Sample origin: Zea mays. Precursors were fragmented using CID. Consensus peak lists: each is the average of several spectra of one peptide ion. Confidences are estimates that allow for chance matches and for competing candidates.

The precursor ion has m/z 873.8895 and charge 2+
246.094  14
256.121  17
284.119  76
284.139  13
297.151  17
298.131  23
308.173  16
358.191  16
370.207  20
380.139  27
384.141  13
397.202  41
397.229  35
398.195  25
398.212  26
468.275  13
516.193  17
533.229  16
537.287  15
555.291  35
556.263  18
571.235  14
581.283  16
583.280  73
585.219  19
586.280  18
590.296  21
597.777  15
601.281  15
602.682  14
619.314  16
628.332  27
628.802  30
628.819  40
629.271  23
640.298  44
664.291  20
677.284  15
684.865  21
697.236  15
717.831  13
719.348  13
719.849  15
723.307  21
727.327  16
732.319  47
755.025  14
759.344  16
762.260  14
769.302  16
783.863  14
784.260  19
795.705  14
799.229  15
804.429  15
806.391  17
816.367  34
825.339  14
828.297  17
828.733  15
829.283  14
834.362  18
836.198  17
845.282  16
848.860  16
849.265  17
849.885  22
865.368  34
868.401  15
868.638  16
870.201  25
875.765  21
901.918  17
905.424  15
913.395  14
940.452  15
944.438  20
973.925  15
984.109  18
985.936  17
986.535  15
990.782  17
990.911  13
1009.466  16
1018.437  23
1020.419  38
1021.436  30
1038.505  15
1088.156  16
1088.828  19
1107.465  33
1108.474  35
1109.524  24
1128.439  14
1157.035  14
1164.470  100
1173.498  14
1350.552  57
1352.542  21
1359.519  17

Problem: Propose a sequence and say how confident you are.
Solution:
1) DPALWGSDADEFNPGR | secure

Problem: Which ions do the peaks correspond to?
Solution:
a(3): 256.121
b(3): 284.119
b(4): 397.202
a(5): 555.291
b(5): 583.280
y(5): 590.296
b(6): 640.298
y(6): 719.348
y(13)-H2O(2+): 723.307
b(7): 727.327
y(13)(2+): 732.319
y(15)(2+): 816.367
y(7): 834.362
precursor-NH3(2+): 865.368
b(9): 913.395
y(9): 1020.419
y(9) M+1: 1021.436
y(10): 1107.465
y(10) M+1: 1108.474
y(11): 1164.470
y(12): 1350.552

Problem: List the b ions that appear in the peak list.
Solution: b3, b4, b5, b6, b7 and b9.

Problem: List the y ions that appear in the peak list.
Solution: y5, y6, y7, y9, y10, y11, y12, y13 and y15.